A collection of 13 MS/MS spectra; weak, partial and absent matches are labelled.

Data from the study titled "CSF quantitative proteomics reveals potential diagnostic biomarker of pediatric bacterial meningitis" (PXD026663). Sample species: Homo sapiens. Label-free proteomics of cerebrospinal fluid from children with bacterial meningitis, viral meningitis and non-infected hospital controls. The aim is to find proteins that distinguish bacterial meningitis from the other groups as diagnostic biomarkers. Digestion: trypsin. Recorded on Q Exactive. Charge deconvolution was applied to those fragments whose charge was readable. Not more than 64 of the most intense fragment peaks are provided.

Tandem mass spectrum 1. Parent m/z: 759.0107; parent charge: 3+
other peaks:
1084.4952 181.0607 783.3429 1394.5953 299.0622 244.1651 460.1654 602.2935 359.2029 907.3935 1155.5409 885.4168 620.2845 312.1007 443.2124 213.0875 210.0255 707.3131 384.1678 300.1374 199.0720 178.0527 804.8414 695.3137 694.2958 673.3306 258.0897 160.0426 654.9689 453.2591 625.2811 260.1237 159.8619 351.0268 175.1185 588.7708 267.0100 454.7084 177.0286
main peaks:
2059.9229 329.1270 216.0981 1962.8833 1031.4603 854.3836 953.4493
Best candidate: SQPPEKTEESPSAPDAPTC[Carbamidomethyl]PK + a sodium ion in place of a proton (+21.982 Da) (site open)
Chance of being right: 40%
Alternatives: n/a
Measured neutral mass: 2274.010 Da
Annotated peaks:
y19	2059.9229
b2	216.0981
y18	1962.8833
y2	244.1651
y5	602.2935
y8	885.4168
y8²⁺	443.2124
internal PD	213.0875
b2-NH3	199.0720
y15²⁺	804.8414
y6	673.3306
internal C[Carbamidomethyl]P	258.0897

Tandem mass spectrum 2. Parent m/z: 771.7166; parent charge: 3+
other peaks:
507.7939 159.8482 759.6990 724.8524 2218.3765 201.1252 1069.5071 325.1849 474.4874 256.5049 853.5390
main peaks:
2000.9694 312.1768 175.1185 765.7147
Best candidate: none found
Measured neutral mass: 2312.128 Da

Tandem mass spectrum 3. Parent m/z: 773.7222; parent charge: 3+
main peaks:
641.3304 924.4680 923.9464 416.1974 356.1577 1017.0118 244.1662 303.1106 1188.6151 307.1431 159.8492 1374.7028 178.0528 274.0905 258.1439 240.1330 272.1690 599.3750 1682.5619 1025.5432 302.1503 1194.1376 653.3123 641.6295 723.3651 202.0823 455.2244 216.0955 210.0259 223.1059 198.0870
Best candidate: ASQSVSSNLAWYQQKP[Oxidation]GQAPR
Chance of being right: 35%
Alternatives: n/a
Measured neutral mass: 2318.145 Da
Annotated peaks:
y6	641.3304
y16²⁺	923.9464
b4-H2O	356.1577
y18²⁺	1017.0118
y10	1188.6151
y11	1374.7028
y2	272.1690
y9	1025.5432
y12²⁺	723.3651
internal SN	202.0823
b5-H2O	455.2244
internal SQ	216.0955
internal SQ-H2O	198.0870

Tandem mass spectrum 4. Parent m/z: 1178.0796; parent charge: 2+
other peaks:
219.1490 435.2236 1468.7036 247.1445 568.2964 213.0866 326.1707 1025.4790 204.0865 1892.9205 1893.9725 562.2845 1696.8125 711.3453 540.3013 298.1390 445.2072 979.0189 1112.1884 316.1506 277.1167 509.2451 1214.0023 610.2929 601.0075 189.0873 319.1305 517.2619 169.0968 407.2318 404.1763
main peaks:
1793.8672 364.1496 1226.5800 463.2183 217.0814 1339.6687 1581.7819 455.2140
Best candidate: SEFVVPDLELPSW[Dioxidation]LTTGNYR
Chance of being right: 85%
Alternatives: n/a
Theoretical neutral mass: 2354.1430 Da; Mass error: +0.7 ppm; Protein match: Ganglioside GM2 activator (GM2A, P17900); Measured neutral mass: 2354.145 Da
Annotated peaks:
y15	1793.8672
b3	364.1496
y10	1226.5800
b4	463.2183
b2	217.0814
y11	1339.6687
y13	1581.7819
internal PDLE	455.2140
internal FV-CO	219.1490
a4	435.2236
y12	1468.7036
internal FV	247.1445
internal PDLEL	568.2964
internal PD	213.0866
internal PDL	326.1707
y16	1892.9205
b5	562.2845
y14	1696.8125
y6	711.3453
b4-H2O	445.2072
internal EF	277.1167
y4	509.2451
y5	610.2929
a2	189.0873

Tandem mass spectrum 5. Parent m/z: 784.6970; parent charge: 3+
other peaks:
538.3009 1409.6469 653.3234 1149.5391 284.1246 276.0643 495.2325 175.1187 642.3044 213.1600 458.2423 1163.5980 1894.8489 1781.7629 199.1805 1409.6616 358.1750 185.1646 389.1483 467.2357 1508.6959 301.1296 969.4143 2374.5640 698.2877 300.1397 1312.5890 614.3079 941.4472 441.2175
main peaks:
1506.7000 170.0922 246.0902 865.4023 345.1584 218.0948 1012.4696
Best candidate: [Carbamidomethyl]-GMVLLC[Carbamidomethyl]DPPYHFPDDLSYR
Chance of being right: 65%
Alternatives: GM[Carbamidomethyl]VLLC[Carbamidomethyl]DPPYHFPDDLSYR (confidence 10%)
Localization is not certain.
Measured neutral mass: 2351.069 Da
Annotated peaks (top candidate):
y12	1506.7000
b2	246.0902
y7	865.4023
b3	345.1584
a2	218.0948
y8	1012.4696
y4	538.3009
y11	1409.6469
y5	653.3234
y9	1149.5391
internal C[Carbamidomethyl]D	276.0643
internal PPYH	495.2325
y1	175.1187
internal PPYHF	642.3044
internal VL	213.1600
b4	458.2423
y15	1894.8489
y14	1781.7629
internal PPY	358.1750
internal VL-CO	185.1646
internal LC[Carbamidomethyl]D	389.1483
internal YH	301.1296
y10	1312.5890

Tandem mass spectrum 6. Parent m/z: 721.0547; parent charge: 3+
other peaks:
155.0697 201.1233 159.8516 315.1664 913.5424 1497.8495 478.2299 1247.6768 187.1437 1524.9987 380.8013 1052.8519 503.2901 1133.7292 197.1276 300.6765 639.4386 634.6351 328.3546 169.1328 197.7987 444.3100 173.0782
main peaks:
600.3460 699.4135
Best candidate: LSNYLTNVDDITLVPGTLGR
Chance of being right: 90%
Alternatives: n/a
Theoretical neutral mass: 2160.1426 Da; Mass error: -0.2 ppm; Protein match: Autotaxin (ENPP2, Q13822); Measured neutral mass: 2160.142 Da; Cleavage: one end was not made by the enzyme
Annotated peaks:
y6	600.3460
y7	699.4135
b2	201.1233
b3	315.1664
y9	913.5424
b4	478.2299
y5	503.2901
internal VP	197.1276
y6²⁺	300.6765
internal VP-CO	169.1328

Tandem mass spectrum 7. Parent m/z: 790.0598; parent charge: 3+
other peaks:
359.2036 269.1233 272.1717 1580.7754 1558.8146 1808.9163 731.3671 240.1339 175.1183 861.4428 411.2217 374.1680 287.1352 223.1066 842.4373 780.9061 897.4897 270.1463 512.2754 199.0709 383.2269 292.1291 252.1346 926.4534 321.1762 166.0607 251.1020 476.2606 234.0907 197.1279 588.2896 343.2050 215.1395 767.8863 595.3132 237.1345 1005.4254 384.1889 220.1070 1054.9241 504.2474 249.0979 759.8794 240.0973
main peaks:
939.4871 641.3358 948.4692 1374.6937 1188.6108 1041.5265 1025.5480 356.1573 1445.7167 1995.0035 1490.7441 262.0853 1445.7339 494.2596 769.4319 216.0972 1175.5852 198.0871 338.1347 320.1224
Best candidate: ASQSVSSYLAWYQQKP[Oxidation]GQAPR
Chance of being right: 65%
Alternatives: n/a
Measured neutral mass: 2367.158 Da
Annotated peaks:
y6	641.3358
y16²⁺	948.4692
y11	1374.6937
y10	1188.6108
y18²⁺	1041.5265
y9	1025.5480
b4-H2O	356.1573
y17	1995.0035
y12	1445.7339
y7	769.4319
internal SQ	216.0972
internal SQ-H2O	198.0871
internal SSY	338.1347
internal SSY-H2O	320.1224
b3-H2O	269.1233
y2	272.1717
y13	1558.8146
y15	1808.9163
y1	175.1183
y14²⁺	861.4428
b4	374.1680
b3	287.1352
internal SY-CO	223.1066
y8	897.4897
internal YQ	292.1291
y6²⁺	321.1762
internal SY	251.1020
y3	343.2050

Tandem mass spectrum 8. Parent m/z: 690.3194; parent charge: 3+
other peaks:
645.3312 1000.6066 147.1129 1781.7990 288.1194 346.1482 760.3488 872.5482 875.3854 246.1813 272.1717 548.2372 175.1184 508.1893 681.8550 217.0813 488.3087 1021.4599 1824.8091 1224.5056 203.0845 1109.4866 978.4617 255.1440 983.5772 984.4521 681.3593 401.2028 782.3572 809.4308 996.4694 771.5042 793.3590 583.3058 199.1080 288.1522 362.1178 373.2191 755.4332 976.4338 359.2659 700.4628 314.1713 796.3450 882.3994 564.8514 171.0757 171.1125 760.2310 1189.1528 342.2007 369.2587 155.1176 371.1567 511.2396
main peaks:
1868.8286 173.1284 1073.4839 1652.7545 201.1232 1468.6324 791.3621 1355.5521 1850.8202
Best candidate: TVSEALLMEPTDDGNTTPR + a sodium ion in place of a proton (+21.982 Da) (site open)
Chance of being right: 90%
Alternatives: n/a
Protein match: SPARC-like protein 1 (SPARCL1, Q14515); Measured neutral mass: 2067.936 Da
Annotated peaks:
y17	1868.8286
a2	173.1284
y10	1073.4839
y15	1652.7545
b2	201.1232
y13	1468.6324
y14²⁺	791.3621
y12	1355.5521
y17-H2O	1850.8202
y6	645.3312
y16	1781.7990
internal SEA	288.1194
y8	875.3854
y2	272.1717
y1	175.1184
internal SE	217.0813
y11	1224.5056
b9-H2O	978.4617
y2-NH3	255.1440
y18²⁺	984.4521
internal SEAL	401.2028
y14-H2O²⁺	782.3572
b9	996.4694
b6-H2O	583.3058
internal PT	199.1080
b3	288.1522
y3	373.2191
y9	976.4338
internal EAL	314.1713
y16-H2O²⁺	882.3994
internal PT-CO	171.1125

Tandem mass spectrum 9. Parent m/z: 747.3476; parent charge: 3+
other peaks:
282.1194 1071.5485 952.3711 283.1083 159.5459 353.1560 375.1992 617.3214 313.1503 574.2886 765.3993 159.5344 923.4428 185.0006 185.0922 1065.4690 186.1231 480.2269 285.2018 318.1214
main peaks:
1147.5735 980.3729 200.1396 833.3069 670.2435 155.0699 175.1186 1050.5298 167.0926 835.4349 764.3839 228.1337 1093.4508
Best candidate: H[Carbamidomethyl]SASDDYFIPSQAFLEAER
Chance of being right: 35%
Alternatives: [Carbamidomethyl]-HSASDDYFIPSQAFLEAER (confidence 35%)
Localization is not certain.
Measured neutral mass: 2239.021 Da
Annotated peaks (top candidate):
y10	1147.5735
b8	980.3729
b7	833.3069
b6	670.2435
y1	175.1186
y9	1050.5298
a1	167.0926
y7	835.4349
y6	764.3839
b9	1093.4508
b2	282.1194
b3	353.1560
y3	375.1992
y5	617.3214
internal PSQ	313.1503
y10²⁺	574.2886
internal PS	185.0922
a9	1065.4690

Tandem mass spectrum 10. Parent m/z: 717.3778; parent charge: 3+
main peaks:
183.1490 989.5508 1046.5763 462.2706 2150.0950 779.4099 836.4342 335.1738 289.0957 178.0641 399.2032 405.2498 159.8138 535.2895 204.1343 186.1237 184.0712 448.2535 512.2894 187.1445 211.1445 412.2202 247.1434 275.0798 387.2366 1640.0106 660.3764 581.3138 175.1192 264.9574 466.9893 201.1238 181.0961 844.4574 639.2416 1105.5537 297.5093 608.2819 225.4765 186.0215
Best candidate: KIYPTVNC[Carbamidomethyl]QPLGMISLMK[Carbamidomethyl]
Chance of being right: 35%
Alternatives: n/a
Measured neutral mass: 2149.112 Da
Annotated peaks:
y9	1046.5763
y6	779.4099
y7	836.4342
y2	335.1738
internal PLGM	399.2032
b3	405.2498
y4	535.2895
y1	204.1343
y1-H2O	186.1237
y3	448.2535
internal PLGMI	512.2894
internal PTVN	412.2202
b3-H2O	387.2366

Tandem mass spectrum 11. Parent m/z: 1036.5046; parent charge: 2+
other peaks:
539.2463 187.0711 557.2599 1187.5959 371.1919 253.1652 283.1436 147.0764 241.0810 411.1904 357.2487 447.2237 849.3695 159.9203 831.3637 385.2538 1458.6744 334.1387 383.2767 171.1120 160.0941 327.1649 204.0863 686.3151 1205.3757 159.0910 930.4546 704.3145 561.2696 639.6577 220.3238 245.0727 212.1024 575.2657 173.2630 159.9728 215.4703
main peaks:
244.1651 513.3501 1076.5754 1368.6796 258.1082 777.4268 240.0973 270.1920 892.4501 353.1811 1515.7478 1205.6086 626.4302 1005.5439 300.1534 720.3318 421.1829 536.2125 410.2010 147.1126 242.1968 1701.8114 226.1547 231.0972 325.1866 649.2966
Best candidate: EQLGEFYEALDC[Trioxidation]LRIPK
Chance of being right: 90%
Alternatives: n/a
Theoretical neutral mass: 2070.9932 Da; Mass error: +0.7 ppm; Protein match: Alpha-1-acid glycoprotein 1 (ORM1, P02763); Measured neutral mass: 2070.995 Da
Annotated peaks:
y2	244.1651
y4	513.3501
y9	1076.5754
y11	1368.6796
b2	258.1082
y6	777.4268
b2-H2O	240.0973
internal LR	270.1920
y7	892.4501
b3-H2O	353.1811
y12	1515.7478
y10	1205.6086
y5	626.4302
y8	1005.5439
internal LGE	300.1534
internal C[Trioxidation]LR	421.1829
internal DC[Trioxidation]LR	536.2125
b4-H2O	410.2010
y1	147.1126
internal LR-CO	242.1968
y14	1701.8114
y2-H2O	226.1547
b5-H2O	539.2463
internal GE	187.0711
b5	557.2599
y10-H2O	1187.5959
b3	371.1919
b2-NH3	241.0810
b4-NH3	411.1904
y3	357.2487
internal LGEF	447.2237
b7-H2O	849.3695
internal GEF	334.1387
internal LRI	383.2767
internal LG	171.1120
b6-H2O	686.3151

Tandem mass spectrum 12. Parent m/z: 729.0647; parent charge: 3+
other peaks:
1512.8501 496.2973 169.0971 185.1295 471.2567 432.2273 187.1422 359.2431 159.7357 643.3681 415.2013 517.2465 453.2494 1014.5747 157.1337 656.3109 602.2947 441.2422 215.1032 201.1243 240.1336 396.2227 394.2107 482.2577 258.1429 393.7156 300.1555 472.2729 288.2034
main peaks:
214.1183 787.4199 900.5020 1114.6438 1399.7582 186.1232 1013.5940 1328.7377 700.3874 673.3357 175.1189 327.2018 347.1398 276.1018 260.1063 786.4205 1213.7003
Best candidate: [Carbamidomethyl]-VGLSGMAIADVTLLSGFHALR
Chance of being right: 75%
Alternatives: n/a
Measured neutral mass: 2184.172 Da
Annotated peaks:
b2	214.1183
y7	787.4199
y8	900.5020
y10	1114.6438
y13	1399.7582
a2	186.1232
y9	1013.5940
y12	1328.7377
y6	700.3874
b7	673.3357
y1	175.1189
b3	327.2018
internal SGMA	347.1398
internal SGM	276.1018
internal GMA	260.1063
b8	786.4205
y11	1213.7003
y14	1512.8501
y4	496.2973
internal AI	185.1295
b5	471.2567
y3	359.2431
y5	643.3681
b5-H2O	453.2494
internal AI-CO	157.1337
b6	602.2947
internal DV	215.1032
internal LS	201.1243
internal GLS-H2O	240.1336
b4-H2O	396.2227
y7²⁺	394.2107
internal GLS	258.1429
internal IAD	300.1555
y2	288.2034

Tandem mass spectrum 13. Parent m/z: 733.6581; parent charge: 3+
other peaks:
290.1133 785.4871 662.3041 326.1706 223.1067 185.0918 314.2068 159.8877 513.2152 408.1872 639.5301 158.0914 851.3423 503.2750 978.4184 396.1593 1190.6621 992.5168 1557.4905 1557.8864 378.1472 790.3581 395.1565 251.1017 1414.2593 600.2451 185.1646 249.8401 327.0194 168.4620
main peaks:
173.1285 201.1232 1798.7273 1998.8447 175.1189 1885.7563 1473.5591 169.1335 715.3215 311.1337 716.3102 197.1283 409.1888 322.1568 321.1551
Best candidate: TVLSPVEPSC[Carbamidomethyl]EGMQC[Carbamidomethyl]AAGQR with a sodium ion in place of a proton (+21.982 Da); the site is not settled
Chance of being right: 40%
Alternatives: n/a
Measured neutral mass: 2197.952 Da
Annotated peaks:
a2	173.1285
b2	201.1232
y16	1798.7273
y18	1998.8447
y1	175.1189
y17	1885.7563
y13	1473.5591
internal PV-CO	169.1335
internal PV	197.1283
y6	662.3041
internal PVE	326.1706
internal SP	185.0918
b3	314.2068
y1-NH3	158.0914
y15²⁺	851.3423
y9	978.4184
y7	790.3581